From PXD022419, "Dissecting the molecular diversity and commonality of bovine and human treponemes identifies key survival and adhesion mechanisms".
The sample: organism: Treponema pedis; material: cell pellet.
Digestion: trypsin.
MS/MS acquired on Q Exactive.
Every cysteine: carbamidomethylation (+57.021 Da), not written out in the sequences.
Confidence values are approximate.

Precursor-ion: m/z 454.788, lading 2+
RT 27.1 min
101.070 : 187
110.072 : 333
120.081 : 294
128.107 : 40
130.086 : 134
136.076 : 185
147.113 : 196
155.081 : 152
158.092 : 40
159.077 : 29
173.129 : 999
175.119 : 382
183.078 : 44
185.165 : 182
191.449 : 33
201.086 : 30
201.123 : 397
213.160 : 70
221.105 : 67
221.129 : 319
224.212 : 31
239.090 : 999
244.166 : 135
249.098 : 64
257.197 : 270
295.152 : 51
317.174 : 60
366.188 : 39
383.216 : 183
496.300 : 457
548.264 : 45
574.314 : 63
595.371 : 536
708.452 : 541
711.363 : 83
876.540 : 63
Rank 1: TVIVIAHR (confidence 98%)
Monoisotopic mass: 907.5603 Da
Explained intensity: 54%
Bonds covered: 5 of 7
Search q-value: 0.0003
Measured neutral mass: 907.561 Da
Fragment annotation:
110.072  imm. H
158.092  y1-NH3
173.129  a2
175.119  y1
185.165  int(VI-CO)
201.123  b2
213.160  int(VI)
295.152  y2-NH3
366.188  y3-NH3
383.216  y3
496.300  y4
595.371  y5
708.452  y6